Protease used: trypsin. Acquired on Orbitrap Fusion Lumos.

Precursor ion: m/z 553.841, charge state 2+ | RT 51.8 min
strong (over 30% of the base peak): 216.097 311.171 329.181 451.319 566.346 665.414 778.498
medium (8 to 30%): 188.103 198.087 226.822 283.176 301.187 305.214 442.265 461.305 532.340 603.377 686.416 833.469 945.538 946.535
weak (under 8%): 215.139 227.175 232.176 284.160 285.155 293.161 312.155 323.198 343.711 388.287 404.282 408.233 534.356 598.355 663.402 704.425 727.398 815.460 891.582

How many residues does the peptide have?
Residue count: 7.

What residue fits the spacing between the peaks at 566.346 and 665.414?
gap=99.068; residue=valine (V); residue mass=99.068

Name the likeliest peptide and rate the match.
NTLLVDK[TMTpro]
ID confidence: 99%

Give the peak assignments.
mz,ion
451.319,y1 +K[TMTpro]
566.346,y2 +D
665.414,y3 +V
778.498,y4 +L
891.582,y5 +L
216.097,b2 +NT
329.181,b3 +L
442.265,b4 +L
198.087,b2-18
311.171,b3-18
312.155,b3-17
188.103,a2
301.187,a3
215.139,int(TL)
227.175,int(LL)
305.214,tag ion

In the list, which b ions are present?
b2, b3 and b4.

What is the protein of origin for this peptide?
DNA-directed RNA polymerase subunit beta (rpoB, Q6MJ09), residues 369 to 375.